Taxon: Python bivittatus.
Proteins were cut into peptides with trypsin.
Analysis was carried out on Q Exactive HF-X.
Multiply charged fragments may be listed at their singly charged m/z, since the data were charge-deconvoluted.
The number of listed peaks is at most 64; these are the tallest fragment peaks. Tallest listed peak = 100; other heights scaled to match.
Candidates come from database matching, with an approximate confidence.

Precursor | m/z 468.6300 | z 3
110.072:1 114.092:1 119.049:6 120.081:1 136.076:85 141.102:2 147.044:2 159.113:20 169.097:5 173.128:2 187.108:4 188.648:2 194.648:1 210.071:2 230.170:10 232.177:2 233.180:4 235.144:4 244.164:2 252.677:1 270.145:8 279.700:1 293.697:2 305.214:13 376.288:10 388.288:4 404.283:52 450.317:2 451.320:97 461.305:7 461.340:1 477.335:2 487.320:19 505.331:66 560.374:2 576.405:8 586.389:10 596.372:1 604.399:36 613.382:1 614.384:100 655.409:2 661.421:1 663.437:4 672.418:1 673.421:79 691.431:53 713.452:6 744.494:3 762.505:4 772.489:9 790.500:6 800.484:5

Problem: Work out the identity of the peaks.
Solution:
451.32 y1 +K(+304.21)
614.38 y2 +Y
713.45 y3 +V
800.48 y4 +S
404.28 b1 +(+304.21)-V
505.33 b2 +T
604.40 b3 +V
691.43 b4 +S
790.50 b5 +V
596.37 y2-18
487.32 b2-18
586.39 b3-18
673.42 b4-18
772.49 b5-18
376.29 a1
477.34 a2
576.41 a3
663.44 a4
762.51 a5
159.11 VS-28 internal
169.10 VS-18 internal
187.11 VS internal
136.08 immonium Y
305.21 intact tag

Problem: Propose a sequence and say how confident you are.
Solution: (+304.21)-VTVSVYK(+304.21)
Estimated confidence: 99%

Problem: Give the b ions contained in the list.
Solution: b1, b2, b3, b4 and b5.

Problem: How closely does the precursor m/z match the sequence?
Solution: Calculation gives m/z 468.6300, hence an error of +0.1 ppm.

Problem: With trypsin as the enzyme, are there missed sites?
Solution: No site was missed.

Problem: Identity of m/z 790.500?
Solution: m/z: 790.500 | Ion: b5 | Description: the first 5 residues (VTVSV), charge 1+